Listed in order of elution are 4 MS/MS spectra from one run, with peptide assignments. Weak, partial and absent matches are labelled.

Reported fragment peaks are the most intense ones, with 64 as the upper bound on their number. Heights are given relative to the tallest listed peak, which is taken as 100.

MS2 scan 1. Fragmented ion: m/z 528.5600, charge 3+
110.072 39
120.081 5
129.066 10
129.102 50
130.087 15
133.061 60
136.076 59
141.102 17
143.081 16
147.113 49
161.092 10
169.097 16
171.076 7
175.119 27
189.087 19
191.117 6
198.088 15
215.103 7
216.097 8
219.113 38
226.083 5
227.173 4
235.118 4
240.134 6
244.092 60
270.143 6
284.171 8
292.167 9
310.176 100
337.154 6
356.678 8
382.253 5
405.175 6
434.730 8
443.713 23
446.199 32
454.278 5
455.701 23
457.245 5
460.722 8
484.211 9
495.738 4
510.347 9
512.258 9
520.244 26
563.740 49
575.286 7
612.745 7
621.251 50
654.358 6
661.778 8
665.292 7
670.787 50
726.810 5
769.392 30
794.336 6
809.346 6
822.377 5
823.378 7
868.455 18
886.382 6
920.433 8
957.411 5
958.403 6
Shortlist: {"NQVDSETHC(cam)HAER selected as M+1": 0.45, "N(deam)QVDSETHC(cam)HAER": 0.30, "NQ(deam)VDSETHC(cam)HAER": 0.15}
Peak identities under the best match: 670.787 (y11^2), 621.251 (y10^2), 563.740 (y9^2), 110.072 (immonium H), 175.119 (y1), 455.701 (y7^2), 512.258 (y4), 661.778 (y11-18^2), 612.745 (y10-17^2), 405.175 (y6^2), 809.346 (y6), 226.083 (b2-17)

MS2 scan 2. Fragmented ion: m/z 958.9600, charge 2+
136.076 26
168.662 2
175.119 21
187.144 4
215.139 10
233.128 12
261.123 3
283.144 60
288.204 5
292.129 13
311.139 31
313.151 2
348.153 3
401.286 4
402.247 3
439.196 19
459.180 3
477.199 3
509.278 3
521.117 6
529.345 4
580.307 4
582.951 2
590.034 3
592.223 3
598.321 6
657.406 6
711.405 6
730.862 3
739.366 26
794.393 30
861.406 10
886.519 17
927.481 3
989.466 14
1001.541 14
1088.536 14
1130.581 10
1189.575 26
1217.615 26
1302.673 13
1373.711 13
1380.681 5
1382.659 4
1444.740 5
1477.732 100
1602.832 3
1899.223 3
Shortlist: {"FYQPYSEDTQQQIIR selected as M+1": 0.90}
Peak identities: 1477.732 (y12), 283.144 (a2), 311.139 (b2), 794.393 (y13-18^2), 136.076 (immonium Y), 739.366 (y12^2), 1217.615 (y10), 175.119 (y1), 439.196 (b3), 886.519 (y7), 1001.541 (y8), 292.129 (int. YQ), 233.128 (int. PY-28), 1130.581 (y9), 657.406 (y5), 1380.681 (y11), 288.204 (y2), 529.345 (y4), 401.286 (y3), 477.199 (int. PYSE), 730.862 (y12-17^2), 348.153 (int. PYS), 592.223 (int. PYSED), 261.123 (int. PY)

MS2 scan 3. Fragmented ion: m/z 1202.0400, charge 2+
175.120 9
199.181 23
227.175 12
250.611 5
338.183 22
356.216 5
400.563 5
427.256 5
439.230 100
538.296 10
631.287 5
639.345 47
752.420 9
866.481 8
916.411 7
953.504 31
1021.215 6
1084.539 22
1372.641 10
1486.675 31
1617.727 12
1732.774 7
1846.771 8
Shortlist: {"LIEAEDNMNC(cam)QMSNITVTYR selected as M+1": 0.80, "LIEAEDN(deam)MNC(cam)QMSNITVTYR": 0.10}
Peak identities under the best match: 439.230 (y3), 639.345 (y5), 1486.675 (y12), 953.504 (y8), 199.181 (a2), 338.183 (y2), 1084.539 (y9), 227.175 (b2), 1617.727 (y13), 538.296 (y4), 1372.641 (y11), 175.120 (y1), 752.420 (y6), 1846.771 (y15), 866.481 (y7), 916.411 (b8), 356.216 (b3), 427.256 (b4)

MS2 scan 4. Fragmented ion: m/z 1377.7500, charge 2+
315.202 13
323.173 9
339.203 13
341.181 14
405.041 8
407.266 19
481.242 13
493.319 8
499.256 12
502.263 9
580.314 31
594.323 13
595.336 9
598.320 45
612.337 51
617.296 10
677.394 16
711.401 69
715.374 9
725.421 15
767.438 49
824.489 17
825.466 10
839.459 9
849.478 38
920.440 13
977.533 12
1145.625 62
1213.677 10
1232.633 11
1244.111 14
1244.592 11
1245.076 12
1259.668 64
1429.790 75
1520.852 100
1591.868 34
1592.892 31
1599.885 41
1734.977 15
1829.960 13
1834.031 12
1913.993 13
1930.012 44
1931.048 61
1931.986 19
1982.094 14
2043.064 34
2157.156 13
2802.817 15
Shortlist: {"VPAATSAIITNDGIGINPAQTAGNVFLK selected as M+1": 0.90}
Peak identities: 1429.790 (y14), 711.401 (b8), 1259.668 (y12), 1145.625 (y11), 598.320 (b7), 1930.012 (y19), 1599.885 (y16), 849.478 (y8), 2043.064 (y20), 580.314 (b7-18), 407.266 (y3), 824.489 (b9), 677.394 (y6), 341.181 (int. PAAT), 339.203 (b4), 977.533 (y9)

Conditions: The biological material was derived from Homo sapiens. Sample conditions: material: cord blood-derived erythroid cells; fraction: SCX fraction 2; method: Q Exactive, label-free. Protein digestion was performed with trypsin. Peptides were fragmented with HCD.